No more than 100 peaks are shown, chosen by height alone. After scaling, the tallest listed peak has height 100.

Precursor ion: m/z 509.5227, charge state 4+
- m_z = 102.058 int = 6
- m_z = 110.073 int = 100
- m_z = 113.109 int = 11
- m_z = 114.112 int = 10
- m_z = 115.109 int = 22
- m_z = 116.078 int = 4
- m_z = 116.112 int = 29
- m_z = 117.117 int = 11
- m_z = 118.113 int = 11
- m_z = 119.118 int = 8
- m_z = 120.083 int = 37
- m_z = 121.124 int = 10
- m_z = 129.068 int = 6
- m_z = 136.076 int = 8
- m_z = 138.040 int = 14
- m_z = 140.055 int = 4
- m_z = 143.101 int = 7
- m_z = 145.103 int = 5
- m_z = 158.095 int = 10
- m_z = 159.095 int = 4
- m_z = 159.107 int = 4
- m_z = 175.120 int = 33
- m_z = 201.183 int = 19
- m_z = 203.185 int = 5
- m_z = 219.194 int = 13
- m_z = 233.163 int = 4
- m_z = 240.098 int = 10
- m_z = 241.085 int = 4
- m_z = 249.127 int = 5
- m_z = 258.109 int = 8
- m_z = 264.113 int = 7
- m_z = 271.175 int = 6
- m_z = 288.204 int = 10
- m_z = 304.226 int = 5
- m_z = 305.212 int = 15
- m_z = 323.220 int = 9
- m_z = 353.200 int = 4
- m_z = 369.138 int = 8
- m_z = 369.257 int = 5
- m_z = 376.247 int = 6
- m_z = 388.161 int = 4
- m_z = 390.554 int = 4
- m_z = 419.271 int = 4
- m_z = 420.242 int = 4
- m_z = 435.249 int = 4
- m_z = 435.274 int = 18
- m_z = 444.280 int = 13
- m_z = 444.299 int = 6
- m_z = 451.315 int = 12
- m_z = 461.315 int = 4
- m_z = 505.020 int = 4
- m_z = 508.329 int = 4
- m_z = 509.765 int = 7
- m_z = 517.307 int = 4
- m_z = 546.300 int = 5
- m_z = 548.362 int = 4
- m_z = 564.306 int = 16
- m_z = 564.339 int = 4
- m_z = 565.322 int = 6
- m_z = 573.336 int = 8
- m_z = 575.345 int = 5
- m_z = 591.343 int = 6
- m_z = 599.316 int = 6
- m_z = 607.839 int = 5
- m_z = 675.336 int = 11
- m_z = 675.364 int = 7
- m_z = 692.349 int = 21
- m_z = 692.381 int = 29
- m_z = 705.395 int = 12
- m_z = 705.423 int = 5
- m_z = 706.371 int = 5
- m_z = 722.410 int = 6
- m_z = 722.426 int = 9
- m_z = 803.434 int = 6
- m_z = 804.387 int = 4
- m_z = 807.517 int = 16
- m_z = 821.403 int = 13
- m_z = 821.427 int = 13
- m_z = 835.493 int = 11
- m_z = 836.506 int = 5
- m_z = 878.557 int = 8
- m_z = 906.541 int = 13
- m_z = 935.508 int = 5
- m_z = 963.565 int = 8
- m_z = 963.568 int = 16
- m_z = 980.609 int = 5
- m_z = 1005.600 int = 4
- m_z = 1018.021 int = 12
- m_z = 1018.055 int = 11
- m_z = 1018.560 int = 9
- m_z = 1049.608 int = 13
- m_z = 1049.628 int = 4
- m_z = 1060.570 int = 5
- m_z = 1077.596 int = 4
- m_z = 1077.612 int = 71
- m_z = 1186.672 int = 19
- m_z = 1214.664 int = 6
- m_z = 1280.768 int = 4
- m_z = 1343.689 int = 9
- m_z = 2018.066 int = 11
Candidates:
- (+304.21)-RFNLAGNHEQEFLR (99%)
Molecular formula: C83[13C]7H139N28[15N]O25 | Monoisotopic mass: 2034.0702 Da | Error: -4.2 ppm | Matched intensity: 57% | Bonds covered: 12 of 13 | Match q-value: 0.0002 | Observed mass: 2034.062 Da | Residues whose order the peaks leave open: F2-N3
Assignments: 175.120 y1 | 288.204 y2 | 435.274 y3 | 564.306 y4 | 692.381 y5 | 821.403 y6 | 461.315 b1 | 722.426 b3 | 835.493 b4 | 906.541 b5 | 963.568 b6 | 1077.612 b7 | 1214.664 b8 | 607.839 b8^2 | 1343.689 b9 | 158.095 y1-NH3 | 271.175 y2-NH3 | 546.300 y4-H2O | 675.336 y5-NH3 | 804.387 y6-NH3 | 705.395 b3-NH3 | 353.200 b3-NH3^2 | 1060.570 b7-NH3 | 599.316 b8-NH3^2 | 807.517 a4 | 878.557 a5 | 1186.672 a8 | 505.020 precursor-H2O^4 | 240.098 internal-EQ-H2O | 258.109 internal-EQ | 110.073 immonium H | 305.212 tag ion | 113.109 reporter ion | 114.112 reporter ion | 115.109 reporter ion | 116.112 reporter ion | 117.117 reporter ion | 118.113 reporter ion | 119.118 reporter ion

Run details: Sample organism: Arachis hypogaea. Sample details: run type: fraction series; material: shell; extract: high-pH reversed-phase peptide fraction; itraq channels: mixed treatment conditions. The digestion used trypsin. Instrument = TripleTOF 5600.